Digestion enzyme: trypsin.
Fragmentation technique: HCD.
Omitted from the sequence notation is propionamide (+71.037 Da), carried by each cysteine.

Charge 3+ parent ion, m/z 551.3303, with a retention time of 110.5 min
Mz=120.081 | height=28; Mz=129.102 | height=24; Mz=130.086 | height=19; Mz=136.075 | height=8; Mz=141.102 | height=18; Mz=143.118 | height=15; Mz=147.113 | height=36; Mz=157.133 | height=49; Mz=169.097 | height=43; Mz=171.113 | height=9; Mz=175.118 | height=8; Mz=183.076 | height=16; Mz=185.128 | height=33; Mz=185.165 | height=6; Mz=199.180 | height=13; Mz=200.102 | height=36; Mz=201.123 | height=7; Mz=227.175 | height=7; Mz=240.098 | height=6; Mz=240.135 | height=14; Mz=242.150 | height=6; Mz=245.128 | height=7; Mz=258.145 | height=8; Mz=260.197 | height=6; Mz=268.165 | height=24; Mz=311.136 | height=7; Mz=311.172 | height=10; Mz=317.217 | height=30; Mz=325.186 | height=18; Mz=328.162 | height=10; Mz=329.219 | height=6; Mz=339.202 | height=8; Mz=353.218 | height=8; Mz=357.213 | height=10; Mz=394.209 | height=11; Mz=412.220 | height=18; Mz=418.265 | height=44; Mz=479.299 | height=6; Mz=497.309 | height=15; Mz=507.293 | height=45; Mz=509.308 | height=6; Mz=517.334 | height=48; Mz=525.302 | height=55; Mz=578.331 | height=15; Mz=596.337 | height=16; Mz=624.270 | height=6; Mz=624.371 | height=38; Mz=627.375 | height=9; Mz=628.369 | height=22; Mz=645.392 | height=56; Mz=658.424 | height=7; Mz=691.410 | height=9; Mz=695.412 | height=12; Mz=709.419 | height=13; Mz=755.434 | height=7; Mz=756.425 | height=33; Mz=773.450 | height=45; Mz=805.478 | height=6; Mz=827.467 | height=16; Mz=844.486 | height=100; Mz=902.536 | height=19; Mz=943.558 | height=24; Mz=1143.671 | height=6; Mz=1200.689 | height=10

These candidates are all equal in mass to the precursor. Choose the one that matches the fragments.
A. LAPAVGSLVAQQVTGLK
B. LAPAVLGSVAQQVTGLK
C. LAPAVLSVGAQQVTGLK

A
Number of matched b and y ions: 16 for A, 13 for B and 11 for C.

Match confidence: very strong, 99%
Interpreted peaks:
- y1-H2O, 129.102
- y1-NH3, 130.086
- AP-CO internal, 141.102
- AV-CO internal, 143.118
- y1, 147.113
- a2, 157.133
- AP internal, 169.097
- AV internal, 171.113
- b2, 185.128
- AQ internal, 200.102
- y4-NH3^2, 201.123
- APA internal, 240.135
- GSL internal, 258.145
- y2, 260.197
- PAV internal, 268.165
- y3, 317.217
- PAVG internal, 325.186
- AQQ internal, 328.162
- APAV internal, 339.202
- b4, 353.218
- VGSL internal, 357.213
- PAVGS internal, 412.220
- y4, 418.265
- b6, 509.308
- y5, 517.334
- PAVGSL internal, 525.302
- b7-H2O, 578.331
- b7, 596.337
- y6-H2O, 627.375
- y6-NH3, 628.369
- y6, 645.392
- b8-H2O, 691.410
- b8, 709.419
- y7-H2O, 755.434
- y7-NH3, 756.425
- y7, 773.450
- y8-NH3, 827.467
- y8, 844.486
- y9, 943.558
- y11, 1143.671
- y12, 1200.689